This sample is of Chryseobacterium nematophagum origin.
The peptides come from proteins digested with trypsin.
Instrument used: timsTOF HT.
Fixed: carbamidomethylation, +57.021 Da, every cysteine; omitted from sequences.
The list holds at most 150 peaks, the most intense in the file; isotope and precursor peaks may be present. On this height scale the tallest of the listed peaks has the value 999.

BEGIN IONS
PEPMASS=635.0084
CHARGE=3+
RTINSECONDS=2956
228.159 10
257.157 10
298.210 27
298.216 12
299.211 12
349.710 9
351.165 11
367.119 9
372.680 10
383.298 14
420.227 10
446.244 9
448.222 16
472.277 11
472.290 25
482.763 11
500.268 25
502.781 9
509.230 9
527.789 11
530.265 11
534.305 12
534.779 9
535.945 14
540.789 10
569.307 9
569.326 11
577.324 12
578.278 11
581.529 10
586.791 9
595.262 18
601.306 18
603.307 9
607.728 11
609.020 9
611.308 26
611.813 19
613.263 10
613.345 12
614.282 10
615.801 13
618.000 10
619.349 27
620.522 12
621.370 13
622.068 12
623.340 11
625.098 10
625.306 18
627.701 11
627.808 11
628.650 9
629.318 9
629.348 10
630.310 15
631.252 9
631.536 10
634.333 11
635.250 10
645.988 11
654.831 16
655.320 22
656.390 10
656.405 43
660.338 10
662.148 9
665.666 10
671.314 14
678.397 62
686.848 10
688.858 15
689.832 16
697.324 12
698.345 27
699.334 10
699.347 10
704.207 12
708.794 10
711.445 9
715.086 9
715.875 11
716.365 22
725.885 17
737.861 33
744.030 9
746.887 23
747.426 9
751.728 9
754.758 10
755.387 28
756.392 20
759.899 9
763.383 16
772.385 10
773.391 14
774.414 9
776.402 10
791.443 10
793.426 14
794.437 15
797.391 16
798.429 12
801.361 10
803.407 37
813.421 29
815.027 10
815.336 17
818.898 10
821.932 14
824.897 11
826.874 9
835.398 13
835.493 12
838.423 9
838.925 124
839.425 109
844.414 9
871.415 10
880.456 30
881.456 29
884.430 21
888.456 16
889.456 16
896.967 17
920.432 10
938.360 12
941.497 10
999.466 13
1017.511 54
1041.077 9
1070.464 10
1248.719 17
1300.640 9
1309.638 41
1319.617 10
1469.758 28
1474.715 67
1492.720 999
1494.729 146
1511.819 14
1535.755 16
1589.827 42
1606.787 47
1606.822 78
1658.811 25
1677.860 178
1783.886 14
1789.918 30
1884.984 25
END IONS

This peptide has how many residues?
18 residues.

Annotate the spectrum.
621.370 → y5
678.397 → y6 +G
793.426 → y7 +N(deam)
880.456 → y8 +S
1017.511 → y9 +H
611.308 → y11^2 +GF
654.831 → y12^2 +S
698.345 → y13^2 +S
1492.720 → y14 +P
803.407 → y15^2 +L
838.925 → y16^2 +A
1789.918 → y17 +I
298.210 → b3 +IIA
257.157 → y2-NH3
776.402 → y7-NH3
689.832 → y13-NH3^2
1474.715 → y14-H2O
737.861 → y14-H2O^2
1658.811 → y16-H2O
299.211 → b3 iso1
611.813 → y11^2 iso1
839.425 → y16^2 iso1
881.456 → y8 iso1

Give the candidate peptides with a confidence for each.
IIALPSSGFHSN(deam)GFSLVR
Conf.: 99%

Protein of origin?
Phosphoribosylformylglycinamidine cyclo-ligase (purM, A0A3M7LAH2), residues 176 to 193.